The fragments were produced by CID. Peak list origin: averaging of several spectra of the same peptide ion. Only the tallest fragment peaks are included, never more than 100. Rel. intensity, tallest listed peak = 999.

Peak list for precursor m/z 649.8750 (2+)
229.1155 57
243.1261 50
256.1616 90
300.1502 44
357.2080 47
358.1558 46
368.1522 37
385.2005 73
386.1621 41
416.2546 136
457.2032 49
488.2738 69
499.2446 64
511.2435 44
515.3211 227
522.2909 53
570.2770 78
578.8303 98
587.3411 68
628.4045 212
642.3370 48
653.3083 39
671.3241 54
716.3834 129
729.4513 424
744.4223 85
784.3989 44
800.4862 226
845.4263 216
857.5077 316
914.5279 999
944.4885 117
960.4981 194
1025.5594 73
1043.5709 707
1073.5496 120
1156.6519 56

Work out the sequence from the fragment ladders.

The precursor at m/z 649.8750 with charge 2+ has a neutral mass of 1297.735 Da.

y ions read from the C-terminal end; the starting point is water plus a proton (19.018):
y? 416.2546: +397.2368 = a stretch of undetermined residues
y? 515.3211: +99.0665 = V
y? 628.4045: +113.0834 = L/I
y? 729.4513: +101.0468 = T
y? 800.4862: +71.0349 = A
y? 857.5077: +57.0215 = G
y? 914.5279: +57.0202 = G
y? 1043.5709: +129.0430 = E
y? 1156.6519: +113.0810 = L/I
Whole peptide (MH+) minus the last y ion: 142.09 = a mass that would fit A + A

For the b series, read from the N-terminus and start from a proton (1.007):
b? 256.1616: +255.1543 = a gap that could be R + V
b? 385.2005: +129.0389 = E
b? 499.2446: +114.0441 = a mass that would fit N, or G + G
b? 570.2770: +71.0324 = A
b? 671.3241: +101.0471 = T
b? 784.3989: +113.0748 = L/I

So far the sequence reads [142.09]LEGGATLV[397.2368], with masses in place of the unread parts. L is written for L/I.

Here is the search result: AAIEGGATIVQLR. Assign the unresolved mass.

142.09 = AA (calculated 142.074)
397.2368 = QLR (calculated 397.244)
Total: 1297.735 Da calculated, 1297.735 Da from the precursor.

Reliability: almost certain
Marked peaks: internal-IE at 243.13 | b3 at 256.16 | internal-IEG at 300.15 | a4 at 357.21 | b4 at 385.20 | y3 at 416.25 | b6 at 499.24 | y4 at 515.32 | y10(2+) at 522.29 | b7 at 570.28 | y11(2+) at 578.83 | y5 at 628.40 | b8-18 at 653.31 | b8 at 671.32 | y6 at 729.45 | b9 at 784.40 | y7 at 800.49 | y8 at 857.51 | y9 at 914.53 | y10-18 at 1025.56 | y10 at 1043.57 | y11 at 1156.65